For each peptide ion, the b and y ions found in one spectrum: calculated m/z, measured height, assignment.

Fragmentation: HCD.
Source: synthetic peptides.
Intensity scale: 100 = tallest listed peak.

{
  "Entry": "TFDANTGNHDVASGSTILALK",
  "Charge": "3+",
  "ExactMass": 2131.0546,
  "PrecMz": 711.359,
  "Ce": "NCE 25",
  "moz": [147.113, 249.123, 260.197, 331.234, 364.150, 373.245, 435.187, 444.318, 445.271, 479.704, 480.790, 537.218, 549.230, 557.402, 586.752, 622.271, 650.278, 656.367, 658.450, 665.787, 694.297, 713.388, 737.813, 741.899, 745.482, 788.337, 792.423, 802.503, 849.444, 884.963, 889.535, 901.421, 942.477, 958.401, 960.572, 1016.011, 1059.641, 1073.428, 1172.497, 1174.668, 1243.534, 1311.727],
  "rel_int": [2, 26, 2, 3, 14, 1, 3, 2, 1, 1, 1, 3, 1, 1, 4, 2, 1, 2, 2, 1, 1, 1, 1, 7, 2, 1, 9, 7, 16, 20, 11, 1, 100, 1, 10, 4, 2, 1, 1, 1, 1, 1],
  "label": ["y1", "b2", "y2", "y3", "b3", "y7^2", "b4", "y4", "y9^2", "b9^2", "y10^2", "b10^2", "b5", "y5", "b11^2", "b12^2", "b6", "y13^2", "y6", "b13^2", "b14^2", "y14^2", "b15^2", "y15^2", "y7", "b16^2", "y16^2", "y8", "y17^2", "y18^2", "y9", "b18^2", "y19^2", "b9", "y10", "y20^2", "y11", "b10", "b11", "y12", "b12", "y13"]
}

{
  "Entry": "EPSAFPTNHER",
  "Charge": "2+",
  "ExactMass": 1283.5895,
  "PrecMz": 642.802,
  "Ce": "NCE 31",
  "moz": [175.119, 227.103, 304.162, 377.186, 385.172, 441.220, 450.720, 486.238, 529.754, 532.240, 555.263, 578.281, 656.311, 753.364, 900.432, 971.469, 981.442, 1058.501, 1110.485],
  "rel_int": [6, 2, 3, 18, 2, 4, 9, 4, 2, 3, 3, 4, 6, 100, 18, 5, 3, 11, 1],
  "label": ["y1", "b2", "y2", "y6^2", "b4", "y3", "y7^2", "y8^2", "y9^2", "b5", "y4", "y10^2", "y5", "y6", "y7", "y8", "b9", "y9", "b10"]
}

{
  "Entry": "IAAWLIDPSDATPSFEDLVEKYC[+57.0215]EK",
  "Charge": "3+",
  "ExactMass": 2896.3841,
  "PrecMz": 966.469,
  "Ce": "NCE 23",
  "moz": [147.113, 185.128, 256.166, 276.155, 436.186, 442.245, 555.329, 599.249, 668.413, 727.344, 783.440, 822.385, 856.387, 872.909, 908.427, 955.455, 1009.457, 1057.983, 1068.539, 1115.496, 1153.589, 1172.038, 1183.566, 1228.581, 1254.636, 1312.609, 1321.620, 1357.139, 1643.762, 1744.810],
  "rel_int": [1, 7, 11, 1, 1, 38, 35, 2, 15, 2, 12, 6, 3, 3, 5, 1, 4, 100, 2, 70, 1, 62, 1, 30, 1, 1, 6, 3, 8, 1],
  "label": ["y1", "b2", "b3", "y2", "y3", "b4", "b5", "y4", "b6", "y5", "b7", "y13^2", "y6", "y14^2", "y15^2", "y7", "y17^2", "y18^2", "y8", "y19^2", "b11", "y20^2", "y9", "y21^2", "b12", "y10", "y22^2", "y23^2", "y13", "y14"]
}

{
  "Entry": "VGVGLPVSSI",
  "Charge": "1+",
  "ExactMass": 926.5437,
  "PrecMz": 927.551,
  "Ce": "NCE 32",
  "moz": [132.102, 157.097, 219.134, 256.166, 306.166, 313.187, 405.234, 426.271, 502.287, 523.324, 615.371, 622.392, 672.393, 709.424, 771.461, 796.456, 828.483],
  "rel_int": [1, 2, 3, 2, 9, 8, 5, 7, 100, 5, 4, 2, 1, 1, 1, 1, 1],
  "label": ["y1", "b2", "y2", "b3", "y3", "b4", "y4", "b5", "y5", "b6", "y6", "b7", "y7", "b8", "y8", "b9", "y9"]
}

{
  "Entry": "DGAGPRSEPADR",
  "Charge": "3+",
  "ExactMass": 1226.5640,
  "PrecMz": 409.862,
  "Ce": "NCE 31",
  "moz": [173.056, 175.119, 229.622, 244.093, 290.146, 361.183, 458.236, 464.236, 492.746, 528.265, 556.776, 674.310, 770.343],
  "rel_int": [31, 37, 17, 2, 5, 11, 43, 33, 100, 66, 51, 7, 2],
  "label": ["b2", "y1", "y4^2", "b3", "y2", "y3", "y4", "y8^2", "y9^2", "y10^2", "y11^2", "y6", "b8"]
}